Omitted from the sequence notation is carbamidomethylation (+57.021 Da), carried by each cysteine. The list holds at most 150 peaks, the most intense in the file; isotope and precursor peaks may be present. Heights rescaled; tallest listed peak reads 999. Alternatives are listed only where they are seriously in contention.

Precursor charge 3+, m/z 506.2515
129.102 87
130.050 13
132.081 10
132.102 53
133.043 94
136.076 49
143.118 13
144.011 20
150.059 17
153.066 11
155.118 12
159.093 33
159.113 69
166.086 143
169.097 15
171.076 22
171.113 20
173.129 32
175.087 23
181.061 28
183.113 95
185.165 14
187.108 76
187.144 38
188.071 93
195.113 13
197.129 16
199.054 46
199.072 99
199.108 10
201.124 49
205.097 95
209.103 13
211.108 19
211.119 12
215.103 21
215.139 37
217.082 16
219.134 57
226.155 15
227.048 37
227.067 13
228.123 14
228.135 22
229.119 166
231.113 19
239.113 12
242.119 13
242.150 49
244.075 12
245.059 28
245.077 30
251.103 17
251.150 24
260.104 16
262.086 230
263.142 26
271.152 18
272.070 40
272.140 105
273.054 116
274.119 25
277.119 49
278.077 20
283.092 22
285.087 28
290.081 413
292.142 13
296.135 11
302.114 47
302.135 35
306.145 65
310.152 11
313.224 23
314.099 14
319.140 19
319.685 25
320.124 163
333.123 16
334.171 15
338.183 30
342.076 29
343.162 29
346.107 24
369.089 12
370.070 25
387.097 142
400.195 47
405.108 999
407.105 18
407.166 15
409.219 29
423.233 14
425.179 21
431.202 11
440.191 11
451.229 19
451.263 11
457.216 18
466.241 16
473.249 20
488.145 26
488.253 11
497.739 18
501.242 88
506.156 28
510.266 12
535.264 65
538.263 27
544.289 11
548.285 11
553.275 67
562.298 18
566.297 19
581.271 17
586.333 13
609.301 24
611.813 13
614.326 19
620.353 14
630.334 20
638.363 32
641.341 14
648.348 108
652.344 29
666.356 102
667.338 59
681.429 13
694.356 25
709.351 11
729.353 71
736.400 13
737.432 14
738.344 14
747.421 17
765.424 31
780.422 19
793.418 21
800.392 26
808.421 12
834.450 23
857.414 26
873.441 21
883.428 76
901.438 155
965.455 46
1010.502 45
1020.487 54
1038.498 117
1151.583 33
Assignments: 166.086 y1 +F, 271.152 b2 +RN, 400.195 b3 +E, 501.242 b4 +T, 614.326 b5 +L, 729.353 b6 +D, 800.392 b7 +A, 901.438 b8 +T, 1038.498 b9 +H, 1151.583 b10 +L, 611.813 b11(2+) +A, 277.119 y2-H2O, 242.119 b4-H2O(2+), 883.428 b8-H2O, 1020.487 b9-H2O, 473.249 a4, 586.333 a5, 873.441 a8, 1010.502 a9
Peptide candidates:
  RNETLDATHLAEF [99%]
PTMs: none; Chemical formula: C65H101N19O23; Calculated mass: 1515.7318 Da; Mass error: +0.6 ppm; Explained intensity: 15%; Backbone bonds with an ion: 11 of 12; Species: Caenorhabditis elegans

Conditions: The sample derives from Caenorhabditis elegans. Sample conditions: strain: syp-4::ha(ie29); gfp::cosa-1(meIs8); genotype: HA-tagged SYP-4, GFP-tagged COSA-1; material: meiotic nuclei from germline; time: young adult (48 hours after L1); medium: peptone-enriched nematode growth medium with E. coli OP50; treatment: bait: anti-HA antibody (SYP-4::HA); extract: anti-HA immunoprecipitation, in-gel digestion. The peptides result from digestion with chymotrypsin.